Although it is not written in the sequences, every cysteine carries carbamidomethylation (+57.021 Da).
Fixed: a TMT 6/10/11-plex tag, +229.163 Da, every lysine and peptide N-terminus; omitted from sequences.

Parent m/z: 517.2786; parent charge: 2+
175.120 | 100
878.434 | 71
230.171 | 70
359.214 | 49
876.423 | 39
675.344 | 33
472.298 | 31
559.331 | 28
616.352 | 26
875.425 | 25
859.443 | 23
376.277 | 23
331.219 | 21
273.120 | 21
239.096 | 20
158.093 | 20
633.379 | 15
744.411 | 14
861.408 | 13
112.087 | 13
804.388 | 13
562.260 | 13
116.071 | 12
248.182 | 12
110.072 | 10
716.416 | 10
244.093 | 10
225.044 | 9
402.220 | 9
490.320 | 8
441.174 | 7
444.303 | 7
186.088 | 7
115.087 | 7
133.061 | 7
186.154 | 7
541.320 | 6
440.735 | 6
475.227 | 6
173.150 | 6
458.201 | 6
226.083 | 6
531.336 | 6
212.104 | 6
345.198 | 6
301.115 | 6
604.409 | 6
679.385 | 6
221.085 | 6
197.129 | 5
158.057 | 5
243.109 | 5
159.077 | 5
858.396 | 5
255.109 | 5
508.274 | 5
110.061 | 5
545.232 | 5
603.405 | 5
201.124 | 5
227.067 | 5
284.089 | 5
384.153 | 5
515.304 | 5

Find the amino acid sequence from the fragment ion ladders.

Given a precursor m/z of 517.2786 and a charge of 2+, the neutral mass equals 1032.543 Da.

y ions: C-terminus first, starting mass water plus a proton (19.018):
y1 175.120: +156.102 = R
y ion 475.227: +300.107 = a gap that could be H + Y, or N + W
y ion 562.260: +87.033 = S
y ion 675.344: +113.084 = L/I
From the final y ion to the whole peptide (MH+): 358.21 = E with the terminal +229.16

b series (read from the N-terminus; start 1.007, a proton):
b1 359.214: +358.207 = E with the terminal +229.16
b2 472.298: +113.084 = L/I
b3 559.331: +87.033 = S
b4 616.352: +57.021 = G
b5 744.411: +128.059 = Q
b6 859.443: +115.032 = a mass that would fit D
Subtract the last b ion from the whole peptide (MH+, less water): 156.10 = R

What the steps support is ELSGQ[115.032 Da]R; they leave the rest open. Each L may be isoleucine.

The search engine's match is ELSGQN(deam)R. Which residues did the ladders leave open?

115.032: N(deam), 115.027 by calculation
Its calculated mass is 1032.540 Da, and the precursor gives 1032.543.

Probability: 99%
Marked peaks: 112.087 -> imm(R-NH3) | 158.093 -> y1-NH3 | 175.120 -> y1 | 186.088 -> int(GQ) | 201.124 -> int(LS) | 230.171 -> cleaved tag | 244.093 -> int(QN(deam)) | 273.120 -> y2-NH3 | 301.115 -> int(GQN(deam)) | 331.219 -> a1 | 359.214 -> b1 | 444.303 -> a2 | 458.201 -> y4-NH3 | 472.298 -> b2 | 475.227 -> y4 | 508.274 -> prec-H2O^2 | 531.336 -> a3 | 541.320 -> b3-H2O | 545.232 -> y5-NH3 | 559.331 -> b3 | 562.260 -> y5 | 616.352 -> b4 | 675.344 -> y6 | 716.416 -> a5 | 744.411 -> b5 | 859.443 -> b6